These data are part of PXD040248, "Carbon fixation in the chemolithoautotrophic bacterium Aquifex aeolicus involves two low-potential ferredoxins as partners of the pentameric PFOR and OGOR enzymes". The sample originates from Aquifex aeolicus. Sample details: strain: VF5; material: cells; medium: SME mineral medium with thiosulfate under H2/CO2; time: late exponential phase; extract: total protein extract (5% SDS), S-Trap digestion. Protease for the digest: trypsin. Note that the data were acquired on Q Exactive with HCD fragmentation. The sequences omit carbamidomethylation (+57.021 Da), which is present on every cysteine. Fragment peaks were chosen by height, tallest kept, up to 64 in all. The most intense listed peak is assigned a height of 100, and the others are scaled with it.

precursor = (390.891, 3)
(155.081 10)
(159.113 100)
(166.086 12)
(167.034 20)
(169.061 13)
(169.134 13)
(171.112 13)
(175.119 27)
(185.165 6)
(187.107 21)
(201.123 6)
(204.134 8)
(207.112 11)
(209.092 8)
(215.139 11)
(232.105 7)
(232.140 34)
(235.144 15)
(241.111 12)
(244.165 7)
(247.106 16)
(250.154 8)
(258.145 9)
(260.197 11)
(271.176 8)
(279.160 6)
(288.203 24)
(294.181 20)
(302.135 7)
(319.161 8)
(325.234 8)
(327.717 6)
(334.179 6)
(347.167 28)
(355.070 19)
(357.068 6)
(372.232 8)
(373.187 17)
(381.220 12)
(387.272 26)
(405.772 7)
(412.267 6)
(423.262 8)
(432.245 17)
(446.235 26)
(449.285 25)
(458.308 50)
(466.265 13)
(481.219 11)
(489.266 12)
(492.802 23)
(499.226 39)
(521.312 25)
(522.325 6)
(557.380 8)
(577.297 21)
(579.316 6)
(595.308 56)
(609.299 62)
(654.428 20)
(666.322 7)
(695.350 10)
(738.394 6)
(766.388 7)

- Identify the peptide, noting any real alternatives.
  - EGSSRPVAVLR (prob. 99%)

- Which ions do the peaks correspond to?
  169.061 [b2-H2O]; 175.119 [y1]; 271.176 [y2-NH3]; 288.203 [y2]; 327.717 [y6²⁺]; 387.272 [y3]; 405.772 [y7²⁺]; 449.285 [y8²⁺]; 458.308 [y4]; 492.802 [y9²⁺]; 499.226 [b5-H2O]; 521.312 [y10²⁺]; 557.380 [y5]; 654.428 [y6]; 695.350 [b7-H2O]; 766.388 [b8-H2O]

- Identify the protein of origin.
  Uncharacterized protein aq_1241 (aq_1241, O67286), residues 67 to 77.

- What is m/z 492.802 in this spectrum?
  Peak m/z 492.802 -> y9²⁺: the last 9 residues (SSRPVAVLR), charge 2+.